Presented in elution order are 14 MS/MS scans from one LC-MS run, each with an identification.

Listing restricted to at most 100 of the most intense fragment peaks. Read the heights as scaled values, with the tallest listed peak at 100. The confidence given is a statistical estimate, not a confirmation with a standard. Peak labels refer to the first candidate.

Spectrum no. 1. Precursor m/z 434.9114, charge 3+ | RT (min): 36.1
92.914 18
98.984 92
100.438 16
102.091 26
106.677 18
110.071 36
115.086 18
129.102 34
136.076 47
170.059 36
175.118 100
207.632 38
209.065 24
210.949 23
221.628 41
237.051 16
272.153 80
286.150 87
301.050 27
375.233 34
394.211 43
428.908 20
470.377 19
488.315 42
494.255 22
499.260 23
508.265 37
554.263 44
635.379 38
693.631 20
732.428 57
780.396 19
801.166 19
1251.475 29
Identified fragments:
| m/z | ion |
|---|---|
| 175.118 | y1+ |
| 221.628 | b3++ |
| 286.150 | b4++ |
| 375.233 | y3+ |
| 428.908 | parent-H2O+++ |
| 488.315 | y4+ |
| 499.260 | b8-H2O++ |
| 508.265 | b8++ |
| 554.263 | b4-NH3+ |
| 635.379 | y5+ |
| 732.428 | y6+ |
Proposed peptide: RREEPFLSLR
Match probability: 99%
Not ruled out: n/a
Intensity explained: 42%; Cleavages seen: 7 of 9

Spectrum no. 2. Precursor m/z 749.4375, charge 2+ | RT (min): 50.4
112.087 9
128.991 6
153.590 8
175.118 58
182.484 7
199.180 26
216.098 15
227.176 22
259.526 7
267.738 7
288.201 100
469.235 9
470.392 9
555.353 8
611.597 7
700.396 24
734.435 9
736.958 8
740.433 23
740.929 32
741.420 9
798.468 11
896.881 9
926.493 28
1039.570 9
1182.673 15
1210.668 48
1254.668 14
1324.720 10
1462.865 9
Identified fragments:
| m/z | ion |
|---|---|
| 112.087 | imm. R-NH3 |
| 175.118 | y1+ |
| 199.180 | a2+ |
| 216.098 | int(SQ) |
| 227.176 | b2+ |
| 288.201 | y2+ |
| 555.353 | b5+ |
| 700.396 | y6+ |
| 740.433 | parent-H2O++ |
| 740.929 | parent-NH3++ |
| 798.468 | b7+ |
| 926.493 | y8-NH3+ |
| 1039.570 | y9-NH3+ |
| 1182.673 | a11+ |
| 1210.668 | b11+ |
| 1254.668 | y11-NH3+ |
Proposed peptide: LLSQLSRPVSELR
Match probability: 90%
Not ruled out: n/a
Intensity explained: 79%; Cleavages seen: 5 of 12

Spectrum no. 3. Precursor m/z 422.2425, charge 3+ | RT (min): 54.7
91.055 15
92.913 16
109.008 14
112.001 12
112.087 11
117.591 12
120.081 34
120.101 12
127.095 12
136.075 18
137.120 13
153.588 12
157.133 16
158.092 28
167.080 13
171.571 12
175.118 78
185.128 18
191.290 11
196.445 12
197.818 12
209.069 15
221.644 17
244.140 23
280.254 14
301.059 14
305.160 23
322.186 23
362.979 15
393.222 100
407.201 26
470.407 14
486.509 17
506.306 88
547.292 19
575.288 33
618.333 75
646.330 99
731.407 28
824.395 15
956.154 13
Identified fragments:
| m/z | ion |
|---|---|
| 112.087 | imm. R-NH3 |
| 120.081 | imm. F |
| 136.075 | imm. Y |
| 157.133 | int(AI-CO) |
| 158.092 | y1-NH3+ |
| 175.118 | y1+ |
| 185.128 | int(AI) |
| 244.140 | b2+ |
| 305.160 | y2-NH3+ |
| 322.186 | y2+ |
| 393.222 | y3+ |
| 407.201 | b3+ |
| 506.306 | y4+ |
| 547.292 | a5+ |
| 575.288 | b5+ |
| 618.333 | a6+ |
| 646.330 | b6+ |
Proposed peptide: SRYPAAILAFR
Match probability: 99%
Not ruled out: n/a
Intensity explained: 68%; Cleavages seen: 8 of 10

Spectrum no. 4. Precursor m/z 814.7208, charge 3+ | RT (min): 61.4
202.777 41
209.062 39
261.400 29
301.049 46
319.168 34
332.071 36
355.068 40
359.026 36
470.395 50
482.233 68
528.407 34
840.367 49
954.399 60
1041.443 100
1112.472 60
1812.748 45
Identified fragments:
| m/z | ion |
|---|---|
| 319.168 | y3+ |
| 482.233 | y4+ |
| 840.367 | y7+ |
| 954.399 | y9+ |
| 1041.443 | y10+ |
| 1112.472 | y11+ |
Proposed peptide: LKTMLVDQIC[Carbamidomethyl]QASGGPC[Carbamidomethyl]TYSGR
Match probability: 90%
Not ruled out: n/a
Intensity explained: 48%; Cleavages seen: 6 of 21

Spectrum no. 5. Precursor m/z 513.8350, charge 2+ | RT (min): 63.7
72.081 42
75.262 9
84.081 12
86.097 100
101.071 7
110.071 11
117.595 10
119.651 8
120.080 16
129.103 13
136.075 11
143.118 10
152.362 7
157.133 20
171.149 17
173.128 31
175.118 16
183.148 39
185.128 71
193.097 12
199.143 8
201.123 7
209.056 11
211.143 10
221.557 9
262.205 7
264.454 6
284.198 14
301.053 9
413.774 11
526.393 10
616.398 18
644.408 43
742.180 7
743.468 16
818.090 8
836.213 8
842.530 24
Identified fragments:
| m/z | ion |
|---|---|
| 72.081 | imm. V |
| 86.097 | imm. L/I |
| 157.133 | a2+ |
| 171.149 | int(VV-CO) |
| 175.118 | y1+ |
| 185.128 | b2+ |
| 199.143 | int(VV) |
| 284.198 | b3+ |
| 644.408 | y6+ |
| 743.468 | y7+ |
| 842.530 | y8+ |
Proposed peptide: IAVVATLLAR
Match probability: 90%
Not ruled out: n/a
Intensity explained: 54%; Cleavages seen: 4 of 9

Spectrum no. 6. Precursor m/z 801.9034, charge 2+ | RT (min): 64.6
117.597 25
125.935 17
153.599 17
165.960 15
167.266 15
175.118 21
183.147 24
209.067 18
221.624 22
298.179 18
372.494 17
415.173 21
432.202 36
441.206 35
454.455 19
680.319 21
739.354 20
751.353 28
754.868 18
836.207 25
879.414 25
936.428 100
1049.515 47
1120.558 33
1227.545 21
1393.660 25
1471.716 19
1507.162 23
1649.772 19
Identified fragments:
| m/z | ion |
|---|---|
| 175.118 | y1+ |
| 183.147 | a2+ |
| 298.179 | b3+ |
| 415.173 | y3-NH3+ |
| 432.202 | y3+ |
| 441.206 | int(PSANA) |
| 680.319 | y5+ |
| 751.353 | y6+ |
| 879.414 | y7+ |
| 936.428 | y8+ |
| 1049.515 | y9+ |
| 1120.558 | y10+ |
| 1471.716 | y14-H2O+ |
Proposed peptide: LPSANALGQAFTPC[Carbamidomethyl]R
Match probability: 99%
Not ruled out: n/a
Intensity explained: 58%; Cleavages seen: 9 of 14

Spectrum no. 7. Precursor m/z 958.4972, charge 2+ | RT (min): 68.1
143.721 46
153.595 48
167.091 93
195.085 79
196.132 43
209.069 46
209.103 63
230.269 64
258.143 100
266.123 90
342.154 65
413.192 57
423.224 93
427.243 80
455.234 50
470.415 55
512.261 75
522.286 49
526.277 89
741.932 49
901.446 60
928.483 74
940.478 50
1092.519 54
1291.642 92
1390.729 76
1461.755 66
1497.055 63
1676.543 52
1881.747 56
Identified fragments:
| m/z | ion |
|---|---|
| 258.143 | y2-H2O+ |
| 266.123 | int(GHA) |
| 342.154 | int(FGH) |
| 413.192 | int(FGHA) |
| 423.224 | y3+ |
| 427.243 | a4+ |
| 455.234 | b4+ |
| 522.286 | y4+ |
| 526.277 | b5+ |
| 928.483 | y7+ |
| 1291.642 | y10+ |
| 1390.729 | y11+ |
| 1461.755 | y12+ |
Proposed peptide: IFGHAVTVYYKDVFEK
Match probability: 90%
Not ruled out: n/a
Intensity explained: 50%; Cleavages seen: 6 of 15

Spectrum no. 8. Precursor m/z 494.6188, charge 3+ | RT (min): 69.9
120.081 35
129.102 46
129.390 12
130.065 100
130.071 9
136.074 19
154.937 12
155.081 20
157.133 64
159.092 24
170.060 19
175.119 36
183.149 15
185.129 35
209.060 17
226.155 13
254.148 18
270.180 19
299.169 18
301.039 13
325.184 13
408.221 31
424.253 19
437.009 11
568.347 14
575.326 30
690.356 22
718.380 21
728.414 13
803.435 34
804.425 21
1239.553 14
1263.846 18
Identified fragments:
| m/z | ion |
|---|---|
| 129.102 | y1-H2O+ |
| 159.092 | imm. W |
| 270.180 | b3+ |
| 408.221 | y8++ |
| 568.347 | b6+ |
| 718.380 | y7+ |
Proposed peptide: LGVQAVVPGVAGTWK
Match probability: 90%
Not ruled out: n/a
Intensity explained: 19%; Cleavages seen: 4 of 14

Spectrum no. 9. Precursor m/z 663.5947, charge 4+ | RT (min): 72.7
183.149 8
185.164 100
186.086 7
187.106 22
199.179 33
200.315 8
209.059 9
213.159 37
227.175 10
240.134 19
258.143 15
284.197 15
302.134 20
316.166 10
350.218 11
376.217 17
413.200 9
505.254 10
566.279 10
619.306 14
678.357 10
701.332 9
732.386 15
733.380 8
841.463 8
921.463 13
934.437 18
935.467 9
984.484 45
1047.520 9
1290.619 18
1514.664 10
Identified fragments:
| m/z | ion |
|---|---|
| 185.164 | a2+ |
| 187.106 | int(VS) |
| 213.159 | b2+ |
| 258.143 | y2-NH3+ |
| 284.197 | b3+ |
| 302.134 | int(SVD) |
| 376.217 | y3+ |
| 413.200 | int(PLDS) |
| 505.254 | y4+ |
| 619.306 | y5+ |
| 678.357 | b19+++ |
| 732.386 | y6+ |
| 934.437 | y8+ |
| 984.484 | y17++ |
| 1047.520 | y9+ |
| 1290.619 | y11+ |
Proposed peptide: VIAVSVDPLDSHKGWISDINETQK
Match probability: 90%
Not ruled out: n/a
Intensity explained: 67%; Cleavages seen: 10 of 23

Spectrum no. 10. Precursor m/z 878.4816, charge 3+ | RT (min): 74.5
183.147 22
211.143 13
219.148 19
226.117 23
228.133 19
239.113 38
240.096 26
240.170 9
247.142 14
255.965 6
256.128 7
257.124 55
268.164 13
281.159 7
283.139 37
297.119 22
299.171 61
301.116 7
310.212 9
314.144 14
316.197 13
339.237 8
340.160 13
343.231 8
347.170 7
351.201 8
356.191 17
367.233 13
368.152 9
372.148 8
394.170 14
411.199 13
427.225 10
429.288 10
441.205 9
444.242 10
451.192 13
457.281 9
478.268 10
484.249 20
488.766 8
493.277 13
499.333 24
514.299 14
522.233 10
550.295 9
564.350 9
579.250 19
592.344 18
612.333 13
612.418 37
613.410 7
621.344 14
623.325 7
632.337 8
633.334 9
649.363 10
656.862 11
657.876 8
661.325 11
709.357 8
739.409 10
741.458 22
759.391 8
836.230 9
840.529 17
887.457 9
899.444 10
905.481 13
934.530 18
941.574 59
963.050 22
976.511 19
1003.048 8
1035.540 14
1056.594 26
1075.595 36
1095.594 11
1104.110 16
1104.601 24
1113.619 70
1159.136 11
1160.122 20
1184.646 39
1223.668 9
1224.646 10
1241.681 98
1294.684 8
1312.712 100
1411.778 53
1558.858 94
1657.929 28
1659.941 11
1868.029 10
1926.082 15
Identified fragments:
| m/z | ion |
|---|---|
| 183.147 | int(PI-CO) |
| 211.143 | int(PI) |
| 219.148 | int(VF-CO) |
| 226.117 | int(PQ) |
| 228.133 | int(VQ) |
| 247.142 | int(VF) |
| 257.124 | int(QQ) |
| 268.164 | int(GPI) |
| 281.159 | b3-H2O+ |
| 283.139 | int(QGP) |
| 299.171 | b3+ |
| 310.212 | int(PIV) |
| 314.144 | int(QQG) |
| 340.160 | int(GPQG) |
| 343.231 | y3+ |
| 356.191 | int(VQQ) |
| 367.233 | int(GPIV) |
| 411.199 | int(QQGP) |
| 427.225 | b4+ |
| 457.281 | int(PIVF) |
| 484.249 | b5+ |
| 493.277 | int(PQGPI) |
| 499.333 | y4+ |
| 592.344 | int(PQGPIV) |
| 612.333 | y12-H2O++ |
| 612.418 | y5+ |
| 621.344 | y12++ |
| 656.862 | y13++ |
| 709.357 | b7+ |
| 741.458 | y6+ |
| 840.529 | y7+ |
| 934.530 | y18++ |
| 941.574 | y8+ |
| 963.050 | y19++ |
| 976.511 | b10+ |
| 1056.594 | y9+ |
| 1075.595 | b11+ |
| 1095.594 | y10-H2O+ |
| 1104.110 | y22++ |
| 1113.619 | y10+ |
| 1159.136 | y23-H2O++ |
| 1184.646 | y11+ |
| 1223.668 | y12-H2O+ |
| 1224.646 | y12-NH3+ |
| 1241.681 | y12+ |
| 1312.712 | y13+ |
| 1411.778 | y14+ |
| 1558.858 | y15+ |
| 1657.929 | y16+ |
| 1868.029 | y18+ |
Proposed peptide: AVQQGPQGPIVFVAGAGDTVEIRPVK
Match probability: 99%
Not ruled out: n/a
Intensity explained: 71%; Cleavages seen: 19 of 25

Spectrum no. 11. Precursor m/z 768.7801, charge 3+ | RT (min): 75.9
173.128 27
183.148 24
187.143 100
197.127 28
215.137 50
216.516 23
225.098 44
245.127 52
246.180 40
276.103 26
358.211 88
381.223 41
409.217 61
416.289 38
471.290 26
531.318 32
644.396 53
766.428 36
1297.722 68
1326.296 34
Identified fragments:
| m/z | ion |
|---|---|
| 246.180 | y2+ |
| 358.211 | int(PFL) |
| 381.223 | a4+ |
| 409.217 | b4+ |
| 416.289 | y4+ |
| 531.318 | y5+ |
| 644.396 | y6+ |
| 766.428 | b7+ |
| 1297.722 | y13+ |
Proposed peptide: LASHPFLIKPGTEGLVIDGLVK
Match probability: 90%
Not ruled out: n/a
Intensity explained: 51%; Cleavages seen: 7 of 21

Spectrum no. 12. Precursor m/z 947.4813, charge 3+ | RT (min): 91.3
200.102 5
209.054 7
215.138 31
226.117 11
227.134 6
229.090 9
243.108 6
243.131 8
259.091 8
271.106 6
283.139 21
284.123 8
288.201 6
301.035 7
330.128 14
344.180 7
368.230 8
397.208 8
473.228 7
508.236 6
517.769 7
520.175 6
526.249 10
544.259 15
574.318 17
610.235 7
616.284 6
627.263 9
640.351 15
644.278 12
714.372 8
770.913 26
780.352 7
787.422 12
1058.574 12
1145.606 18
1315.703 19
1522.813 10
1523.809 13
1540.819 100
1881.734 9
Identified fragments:
| m/z | ion |
|---|---|
| 215.138 | b2+ |
| 226.117 | int(PQ) |
| 243.108 | int(QN) |
| 243.131 | int(LE) |
| 259.091 | int(EE) |
| 283.139 | int(PQG) |
| 288.201 | y2+ |
| 330.128 | int(EEA) |
| 344.180 | b3+ |
| 473.228 | b4+ |
| 526.249 | b5-H2O+ |
| 544.259 | b5+ |
| 640.351 | y5+ |
| 714.372 | b7+ |
| 770.913 | y14++ |
| 787.422 | y6+ |
| 1058.574 | y9+ |
| 1145.606 | y10+ |
| 1315.703 | y12+ |
| 1522.813 | y14-H2O+ |
| 1523.809 | y14-NH3+ |
| 1540.819 | y14+ |
Proposed peptide: TLEEAIGMQNNVPQGLSSALFTNHLR
Match probability: 90%
Not ruled out: n/a
Intensity explained: 72%; Cleavages seen: 12 of 25

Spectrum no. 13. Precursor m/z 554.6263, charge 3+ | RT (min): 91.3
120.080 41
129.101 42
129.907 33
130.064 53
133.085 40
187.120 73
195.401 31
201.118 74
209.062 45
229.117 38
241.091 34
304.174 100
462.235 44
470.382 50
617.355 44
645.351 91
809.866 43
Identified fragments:
| m/z | ion |
|---|---|
| 120.080 | imm. F |
| 129.101 | y1-H2O+ |
| 201.118 | b3++ |
| 304.174 | b2+ |
| 462.235 | y3+ |
| 617.355 | a5+ |
| 645.351 | b5+ |
Proposed peptide: RFPPFLDDLVWEK
Match probability: 90%
Not ruled out: n/a
Intensity explained: 50%; Cleavages seen: 4 of 12

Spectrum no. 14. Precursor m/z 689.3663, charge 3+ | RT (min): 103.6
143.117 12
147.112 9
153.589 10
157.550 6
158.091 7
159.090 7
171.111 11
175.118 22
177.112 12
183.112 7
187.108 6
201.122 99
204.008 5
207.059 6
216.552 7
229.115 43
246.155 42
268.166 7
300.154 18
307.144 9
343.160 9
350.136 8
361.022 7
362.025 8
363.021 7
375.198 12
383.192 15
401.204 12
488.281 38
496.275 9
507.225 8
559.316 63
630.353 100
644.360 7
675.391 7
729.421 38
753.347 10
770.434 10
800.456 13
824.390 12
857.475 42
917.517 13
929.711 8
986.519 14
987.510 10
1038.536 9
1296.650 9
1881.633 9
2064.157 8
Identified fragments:
| m/z | ion |
|---|---|
| 143.117 | int(AV-CO) |
| 158.091 | y1-NH3+ |
| 171.111 | int(AV) |
| 175.118 | y1+ |
| 201.122 | a2+ |
| 229.115 | b2+ |
| 246.155 | y2+ |
| 300.154 | b3+ |
| 375.198 | y3+ |
| 383.192 | b4-H2O+ |
| 401.204 | b4+ |
| 488.281 | y4+ |
| 496.275 | b5-H2O+ |
| 559.316 | y5+ |
| 630.353 | y6+ |
| 729.421 | y7+ |
| 770.434 | b7+ |
| 800.456 | y8+ |
| 857.475 | y9+ |
| 917.517 | b8+ |
| 986.519 | y10+ |
| 1296.650 | y12+ |
Proposed peptide: DLATLKQFYEGAVAALEAR
Match probability: 99%
Not ruled out: n/a
Intensity explained: 75%; Cleavages seen: 15 of 18

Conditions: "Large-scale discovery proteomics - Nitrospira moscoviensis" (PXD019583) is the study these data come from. Sample source (organism): Nitrospira moscoviensis. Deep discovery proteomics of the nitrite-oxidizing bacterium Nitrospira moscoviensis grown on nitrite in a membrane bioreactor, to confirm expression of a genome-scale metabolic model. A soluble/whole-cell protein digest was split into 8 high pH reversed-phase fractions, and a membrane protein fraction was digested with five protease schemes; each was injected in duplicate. Sample conditions: run type: fraction series; strain: M-1; genome: NZ_CP011801.1; material: cells; medium: NOB mineral salts medium with nitrite; setting: membrane bioreactor, steady state; extract: soluble protein fraction, high pH reversed-phase fractionated; fraction: high pH fraction 7. The protease used was trypsin. MS used: Q Exactive.